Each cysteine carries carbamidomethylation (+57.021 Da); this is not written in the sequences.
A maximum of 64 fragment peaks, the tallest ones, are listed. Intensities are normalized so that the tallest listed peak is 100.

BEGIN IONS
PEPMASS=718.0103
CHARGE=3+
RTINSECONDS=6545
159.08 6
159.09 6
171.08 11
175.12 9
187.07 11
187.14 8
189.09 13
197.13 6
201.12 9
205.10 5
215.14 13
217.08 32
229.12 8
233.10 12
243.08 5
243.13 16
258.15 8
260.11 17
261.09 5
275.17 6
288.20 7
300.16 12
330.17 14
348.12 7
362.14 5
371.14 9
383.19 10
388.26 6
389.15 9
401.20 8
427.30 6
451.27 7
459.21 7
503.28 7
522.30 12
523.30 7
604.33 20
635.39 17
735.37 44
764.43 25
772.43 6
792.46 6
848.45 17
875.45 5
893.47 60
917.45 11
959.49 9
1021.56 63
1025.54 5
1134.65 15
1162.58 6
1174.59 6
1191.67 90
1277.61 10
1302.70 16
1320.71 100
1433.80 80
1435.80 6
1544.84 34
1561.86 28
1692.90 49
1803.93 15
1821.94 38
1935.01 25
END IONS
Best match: DAITMETLDADQIMTDIQK 99%
Mods: none
Chemical formula: C89H150N22O35S2
Calculated monoisotopic mass: 2151.0075 Da
Share of listed intensity explained: 16%
Bond coverage: 11 of 18
Protein match: Amine oxidase domain-containing protein (g.28406, A0A1B6GBZ3)
Protein positions: 427-445
Precursor neutral mass: 2151.009 Da
Peaks accounted for:
- 159.08: a2
- 187.07: b2
- 258.15: y2-17
- 275.17: y2
- 300.16: b3
- 383.19: b4-18
- 388.26: y3
- 401.20: b4
- 503.28: y4
- 604.33: y5
- 735.37: y6
- 848.45: y7
- 959.49: y8-17
- 1162.58: y10
- 1277.61: y11
Probable second peptide in the scan: TDLEMQIEGLKEELAYLR [z=3] - y1 175.12, b2 217.08, y2 288.20, b3 330.17, y3 451.27, b4 459.21, y4 522.30, y5 635.39, y6 764.43, y7 893.47, y8 1021.56, y9 1134.65, y10 1191.67, y11 1320.71, y12 1433.80, y13 1561.86, y14 1692.90, y15 1821.94

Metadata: Conditions of this sample: organism: Cuerna striata; material: spermatostyles (pooled from several males); extract: SDS-PAGE gel slice, in-gel tryptic digest; fraction: gel slice 3. The peptides come from proteins digested with trypsin. These spectra were measured on Orbitrap Fusion Lumos.